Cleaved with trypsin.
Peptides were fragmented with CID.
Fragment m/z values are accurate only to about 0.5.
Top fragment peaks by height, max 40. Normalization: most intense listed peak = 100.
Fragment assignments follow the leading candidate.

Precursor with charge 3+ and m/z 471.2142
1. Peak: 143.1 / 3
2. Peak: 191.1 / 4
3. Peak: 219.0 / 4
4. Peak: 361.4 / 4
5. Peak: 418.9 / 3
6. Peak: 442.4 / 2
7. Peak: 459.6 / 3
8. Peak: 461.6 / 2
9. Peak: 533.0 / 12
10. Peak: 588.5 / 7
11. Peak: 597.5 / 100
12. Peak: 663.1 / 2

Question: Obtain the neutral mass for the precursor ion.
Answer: The m/z less the proton mass (1.00728), all multiplied by 3, is 1410.621 Da.

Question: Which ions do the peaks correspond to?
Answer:
mz,ion
361.4,y5++
418.9,y6++
533.0,y8++
597.5,y9++
219.0,b2
191.1,a2

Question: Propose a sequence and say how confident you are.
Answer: SMEEVDENFRR
Posterior probability: 0.99
Could also be: none in contention

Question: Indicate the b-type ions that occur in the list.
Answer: b2.

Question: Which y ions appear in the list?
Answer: y5, y6, y8 and y9.

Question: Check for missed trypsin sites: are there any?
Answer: Cleavage did not occur after R10; the total is 1.

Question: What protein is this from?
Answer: pyruvate carboxylase (CGI_10017251, K1QHI5), residues 394 to 404; it is shared, with other genes numbering 1.